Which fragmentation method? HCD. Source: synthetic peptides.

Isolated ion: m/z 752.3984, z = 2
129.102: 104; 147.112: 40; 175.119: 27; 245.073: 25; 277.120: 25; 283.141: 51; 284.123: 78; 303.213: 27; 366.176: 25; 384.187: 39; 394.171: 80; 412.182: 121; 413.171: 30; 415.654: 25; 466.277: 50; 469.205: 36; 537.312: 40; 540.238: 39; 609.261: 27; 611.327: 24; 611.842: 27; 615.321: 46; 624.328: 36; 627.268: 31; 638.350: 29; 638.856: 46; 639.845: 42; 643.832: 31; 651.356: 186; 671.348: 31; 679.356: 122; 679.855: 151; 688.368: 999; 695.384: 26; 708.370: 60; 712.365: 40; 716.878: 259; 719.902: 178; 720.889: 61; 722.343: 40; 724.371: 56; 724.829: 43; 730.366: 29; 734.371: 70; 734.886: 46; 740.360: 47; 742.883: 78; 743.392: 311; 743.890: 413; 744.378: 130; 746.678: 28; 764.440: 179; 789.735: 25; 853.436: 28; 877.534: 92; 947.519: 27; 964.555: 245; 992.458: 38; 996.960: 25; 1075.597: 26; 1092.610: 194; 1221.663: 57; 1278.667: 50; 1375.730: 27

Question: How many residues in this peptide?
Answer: Residues: 14.

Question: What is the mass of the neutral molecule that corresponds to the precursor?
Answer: It comes to 1502.782 Da, via (m/z − 1.00728) × 2.

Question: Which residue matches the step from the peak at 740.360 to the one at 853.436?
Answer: A difference of 113.076 is observed; it matches leucine or isoleucine (L/I), residue mass 113.084.

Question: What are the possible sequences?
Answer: AGPGEQSLLNAYRK, probability 99%

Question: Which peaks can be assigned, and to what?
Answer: 129.102: y(1)-H2O | 147.112: y(1) | 283.141: b(4) | 284.123: internal PGE | 303.213: y(2) | 384.187: a(5) | 394.171: b(5)-H2O | 412.182: b(5) | 466.277: y(3) | 537.312: y(4) | 540.238: b(6) | 609.261: b(7)-H2O | 611.327: y(10)++ | 627.268: b(7) | 639.845: y(11)++ | 651.356: y(5) | 679.356: b(13)++ | 679.855: y(12)-NH3++ | 688.368: y(12)++ | 708.370: y(13)-NH3++ | 712.365: a(8) | 716.878: y(13)++ | 722.343: b(8)-H2O | 740.360: b(8) | 743.392: precursor-H2O++ | 743.890: precursor-NH3++ | 764.440: y(6) | 853.436: b(9) | 877.534: y(7) | 947.519: y(8)-NH3 | 964.555: y(8) | 1075.597: y(9)-NH3 | 1092.610: y(9) | 1221.663: y(10) | 1278.667: y(11) | 1375.730: y(12)

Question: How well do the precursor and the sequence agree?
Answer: -1.3 ppm, based on a calculated m/z of 752.3993.

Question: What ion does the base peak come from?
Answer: mz=688.368; ion=y(12)++; description=the last 12 residues (PGEQSLLNAYRK), charge 2+